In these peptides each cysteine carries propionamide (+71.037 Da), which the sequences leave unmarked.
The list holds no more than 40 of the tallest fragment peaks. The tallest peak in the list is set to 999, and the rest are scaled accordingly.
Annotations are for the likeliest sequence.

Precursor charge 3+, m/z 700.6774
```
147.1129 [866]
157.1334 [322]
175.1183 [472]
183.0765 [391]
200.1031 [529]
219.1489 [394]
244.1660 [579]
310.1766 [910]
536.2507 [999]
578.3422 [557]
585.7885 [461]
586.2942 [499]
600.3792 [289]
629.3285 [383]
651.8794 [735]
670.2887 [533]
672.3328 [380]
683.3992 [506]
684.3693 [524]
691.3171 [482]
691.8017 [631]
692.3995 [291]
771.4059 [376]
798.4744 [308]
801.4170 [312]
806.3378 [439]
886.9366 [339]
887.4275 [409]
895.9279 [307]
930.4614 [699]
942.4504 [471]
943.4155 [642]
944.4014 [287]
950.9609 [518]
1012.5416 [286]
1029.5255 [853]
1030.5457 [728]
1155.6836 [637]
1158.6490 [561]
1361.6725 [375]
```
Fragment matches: y1 (147.1129), y2 (310.1766), y7 (801.4170), y8 (930.4614), y9 (1029.5255), y15(2+) (886.9366), y16(2+) (950.9609), b2 (200.1031), b7 (806.3378), b9(2+) (536.2507), b10(2+) (585.7885), b16(2+) (895.9279), y16-NH3(2+) (942.4504), b2-NH3 (183.0765), b10(2+)+i (586.2942)
First choice: AQQNNVEHKVETFSGVYK with a sodium ion in place of a proton (+21.982 Da); the site is not settled
Conf.: fairly high, 90%
From protein: Small ribosomal subunit protein eS7 (RPS7, P62081)
Protein positions: 161-178

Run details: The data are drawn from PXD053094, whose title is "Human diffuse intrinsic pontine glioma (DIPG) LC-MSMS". The sample material stems from Homo sapiens. Experimental condition: material: anti-Flag immunoprecipitate from whole-cell lysate; extract: Flag affinity pull-down, SDS-PAGE gel bands. Proteins were digested with trypsin. Fragment spectra were generated by HCD and measured on Q Exactive HF.